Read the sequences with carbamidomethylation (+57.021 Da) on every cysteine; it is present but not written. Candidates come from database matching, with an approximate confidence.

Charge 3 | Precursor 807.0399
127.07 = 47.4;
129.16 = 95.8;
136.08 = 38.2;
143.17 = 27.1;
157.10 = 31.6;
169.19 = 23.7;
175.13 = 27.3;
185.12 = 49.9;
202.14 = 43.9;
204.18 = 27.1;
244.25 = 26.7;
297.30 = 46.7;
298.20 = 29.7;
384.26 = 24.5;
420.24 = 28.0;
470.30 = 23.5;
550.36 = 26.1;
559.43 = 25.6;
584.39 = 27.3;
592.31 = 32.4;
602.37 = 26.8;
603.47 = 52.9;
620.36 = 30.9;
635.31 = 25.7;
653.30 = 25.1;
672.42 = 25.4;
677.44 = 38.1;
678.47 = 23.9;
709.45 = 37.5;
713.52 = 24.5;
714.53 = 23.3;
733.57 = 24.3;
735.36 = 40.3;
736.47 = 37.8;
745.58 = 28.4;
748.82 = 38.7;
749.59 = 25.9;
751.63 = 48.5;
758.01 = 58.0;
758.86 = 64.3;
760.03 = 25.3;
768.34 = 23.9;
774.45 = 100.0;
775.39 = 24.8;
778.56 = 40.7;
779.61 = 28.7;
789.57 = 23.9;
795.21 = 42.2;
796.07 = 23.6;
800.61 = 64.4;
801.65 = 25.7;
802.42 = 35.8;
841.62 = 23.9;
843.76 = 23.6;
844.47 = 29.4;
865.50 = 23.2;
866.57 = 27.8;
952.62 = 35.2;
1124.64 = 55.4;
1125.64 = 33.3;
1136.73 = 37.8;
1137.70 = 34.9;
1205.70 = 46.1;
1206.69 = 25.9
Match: SNSTETLSPAKS(+79.97)PSSSTGSIASSR
Est. probability: 0.60
Other contenders: SNSTETLS(+79.97)PAKSPSSSTGSIASSR, probability 0.25; SNSTETLSPAKSPS(+79.97)SSTGSIASSR, probability 0.05
The fragments leave the site open.
Protein: Disintegrin and metalloproteinase domain-containing protein 22 (ADAM22, Q9P0K1)
Protein positions: 855-878
Species: Homo sapiens
Precursor neutral mass: 2418.098 Da
What each peak is for the first candidate: 420.24 -> y_4, 677.44 -> y_7, 778.56 -> y_8, 865.50 -> y_9, 952.62 -> y_10, 1136.73 -> y_12, 800.61 -> y_16^2, 202.14 -> b_2, 733.57 -> b_7, 244.25 -> y_2-H2O, 795.21 -> y_17-H3PO4^2, 175.13 -> y_1 or y_3^2, 602.37 -> b_6-H2O or y_6-H2O, 603.47 -> y_13-H3PO4^2 or y_6-NH3, 620.36 -> b_6 or y_6, 751.63 -> y_16-H3PO4^2 or y_15^2, 774.45 -> precursor-H3PO4^3

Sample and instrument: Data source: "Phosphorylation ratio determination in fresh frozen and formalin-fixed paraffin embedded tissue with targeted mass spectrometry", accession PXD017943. Biological source: Homo sapiens. Sample details: material: fresh frozen brain tissue; clinical group: normal brain. The instrument was Orbitrap Fusion Lumos. The fragment scans are low resolution (about ±0.5 m/z).